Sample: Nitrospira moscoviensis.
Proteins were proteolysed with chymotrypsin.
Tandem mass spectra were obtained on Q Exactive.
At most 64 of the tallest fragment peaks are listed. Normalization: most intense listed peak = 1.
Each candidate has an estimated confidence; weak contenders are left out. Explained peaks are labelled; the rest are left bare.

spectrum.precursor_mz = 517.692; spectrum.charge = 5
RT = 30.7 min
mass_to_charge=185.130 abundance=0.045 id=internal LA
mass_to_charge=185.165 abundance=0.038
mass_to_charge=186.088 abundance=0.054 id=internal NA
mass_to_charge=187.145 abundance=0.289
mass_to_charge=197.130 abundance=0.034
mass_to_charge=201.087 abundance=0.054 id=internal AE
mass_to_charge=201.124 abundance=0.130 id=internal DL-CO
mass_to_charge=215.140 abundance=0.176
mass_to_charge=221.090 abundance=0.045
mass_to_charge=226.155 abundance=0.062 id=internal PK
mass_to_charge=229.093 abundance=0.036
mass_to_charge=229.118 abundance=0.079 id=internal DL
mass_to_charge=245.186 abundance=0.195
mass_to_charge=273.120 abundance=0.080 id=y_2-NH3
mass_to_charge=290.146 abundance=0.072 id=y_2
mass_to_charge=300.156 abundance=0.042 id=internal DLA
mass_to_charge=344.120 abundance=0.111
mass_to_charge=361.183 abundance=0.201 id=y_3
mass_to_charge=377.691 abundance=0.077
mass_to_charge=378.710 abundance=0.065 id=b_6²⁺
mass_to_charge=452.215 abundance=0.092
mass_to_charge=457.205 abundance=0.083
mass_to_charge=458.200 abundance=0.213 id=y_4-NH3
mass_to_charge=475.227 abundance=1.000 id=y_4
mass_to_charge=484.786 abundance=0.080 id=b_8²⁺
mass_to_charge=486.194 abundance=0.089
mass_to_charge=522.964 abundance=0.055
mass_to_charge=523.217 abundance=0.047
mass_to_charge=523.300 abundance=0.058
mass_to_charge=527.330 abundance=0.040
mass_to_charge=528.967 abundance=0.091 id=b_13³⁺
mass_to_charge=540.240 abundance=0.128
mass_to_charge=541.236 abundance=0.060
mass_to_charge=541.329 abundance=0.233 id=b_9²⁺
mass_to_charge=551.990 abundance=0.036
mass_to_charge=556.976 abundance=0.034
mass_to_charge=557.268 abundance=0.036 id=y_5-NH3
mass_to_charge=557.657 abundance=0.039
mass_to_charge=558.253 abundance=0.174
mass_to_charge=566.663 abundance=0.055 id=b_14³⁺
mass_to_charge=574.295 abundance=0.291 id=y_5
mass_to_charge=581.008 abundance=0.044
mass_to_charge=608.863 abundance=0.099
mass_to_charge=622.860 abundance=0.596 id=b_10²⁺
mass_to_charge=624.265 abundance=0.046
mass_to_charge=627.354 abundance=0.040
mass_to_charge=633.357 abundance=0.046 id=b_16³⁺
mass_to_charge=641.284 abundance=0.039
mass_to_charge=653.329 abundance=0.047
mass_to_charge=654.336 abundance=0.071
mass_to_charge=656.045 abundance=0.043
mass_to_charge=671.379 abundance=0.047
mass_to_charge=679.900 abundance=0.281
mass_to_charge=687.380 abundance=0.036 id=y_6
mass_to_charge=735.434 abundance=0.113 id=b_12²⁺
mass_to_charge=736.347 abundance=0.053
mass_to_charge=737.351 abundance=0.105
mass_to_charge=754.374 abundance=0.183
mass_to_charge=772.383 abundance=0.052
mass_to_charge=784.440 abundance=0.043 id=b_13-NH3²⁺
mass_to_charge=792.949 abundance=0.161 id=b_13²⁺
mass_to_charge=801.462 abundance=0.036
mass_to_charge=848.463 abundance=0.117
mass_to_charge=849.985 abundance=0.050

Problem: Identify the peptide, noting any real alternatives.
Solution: SNRRIEIVLYPKDLAEIVNADR
Posterior probability: 99%